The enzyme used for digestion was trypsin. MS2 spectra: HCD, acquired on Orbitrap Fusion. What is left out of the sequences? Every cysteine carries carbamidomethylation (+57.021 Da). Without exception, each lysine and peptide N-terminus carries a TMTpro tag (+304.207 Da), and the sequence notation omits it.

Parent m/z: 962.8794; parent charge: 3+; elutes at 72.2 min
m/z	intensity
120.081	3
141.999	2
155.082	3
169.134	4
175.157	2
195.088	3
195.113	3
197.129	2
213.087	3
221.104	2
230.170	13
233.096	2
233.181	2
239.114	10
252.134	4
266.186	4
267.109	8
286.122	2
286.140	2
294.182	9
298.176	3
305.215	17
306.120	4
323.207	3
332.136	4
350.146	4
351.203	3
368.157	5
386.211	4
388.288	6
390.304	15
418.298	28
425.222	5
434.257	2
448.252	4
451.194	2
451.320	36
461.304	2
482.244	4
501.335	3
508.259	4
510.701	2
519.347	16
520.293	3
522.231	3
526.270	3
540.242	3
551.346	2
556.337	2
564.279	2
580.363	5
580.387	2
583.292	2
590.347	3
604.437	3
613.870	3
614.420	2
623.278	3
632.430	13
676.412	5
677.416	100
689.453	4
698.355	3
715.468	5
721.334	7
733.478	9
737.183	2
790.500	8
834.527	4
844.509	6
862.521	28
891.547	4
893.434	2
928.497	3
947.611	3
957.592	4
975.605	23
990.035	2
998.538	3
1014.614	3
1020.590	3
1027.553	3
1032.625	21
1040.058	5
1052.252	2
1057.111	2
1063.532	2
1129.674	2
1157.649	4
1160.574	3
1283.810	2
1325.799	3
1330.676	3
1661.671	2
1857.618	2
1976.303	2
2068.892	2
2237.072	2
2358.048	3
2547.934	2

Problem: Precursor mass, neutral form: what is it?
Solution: (m/z − 1.00728) × 3 = 2885.616 Da.

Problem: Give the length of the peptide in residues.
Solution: Number of residues: 21.

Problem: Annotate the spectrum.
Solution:
- 451.320: y1
- 580.363: y2
- 677.416: y3
- 790.500: y4
- 891.547: y5
- 1020.590: y6
- 1157.649: y7
- 418.298: b1
- 519.347: b2
- 632.430: b3
- 733.478: b4
- 862.521: b5
- 975.605: b6
- 1032.625: b7
- 1129.674: b8
- 1325.799: b10
- 998.538: b16^2
- 501.335: b2-H2O
- 614.420: b3-H2O
- 715.468: b4-H2O
- 844.509: b5-H2O
- 957.592: b6-H2O
- 1014.614: b7-H2O
- 1040.058: b17-H2O^2
- 390.304: a1
- 604.437: a3
- 834.527: a5
- 947.611: a6
- 155.082: internal-GP
- 169.134: internal-PV-CO
- 195.113: internal-PP
- 197.129: internal-PV
- 221.104: internal-TH-H2O
- 233.096: internal-MT
- 239.114: internal-TH
- 252.134: internal-GPP
- 267.109: internal-HE
- 294.182: internal-PPV
- 350.146: internal-THE-H2O
- 351.203: internal-GPPV
- 368.157: internal-THE
- 425.222: internal-PPVM
- 526.270: internal-PPVMT
- 305.215: cleaved tag

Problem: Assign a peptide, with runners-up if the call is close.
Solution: ITLTEIGPPVMTATHETIPEK - 99%

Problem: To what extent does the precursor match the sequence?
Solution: Taking 962.8763 as the calculated m/z, the error equals +3.3 ppm.

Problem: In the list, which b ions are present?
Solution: b1, b2, b3, b4, b5, b6, b7, b8, b10 and b16.

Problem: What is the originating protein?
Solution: Reticulon-1 (Rtn1, Q64548), residues 281 to 301.

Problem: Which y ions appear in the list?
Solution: y1, y2, y3, y4, y5, y6 and y7.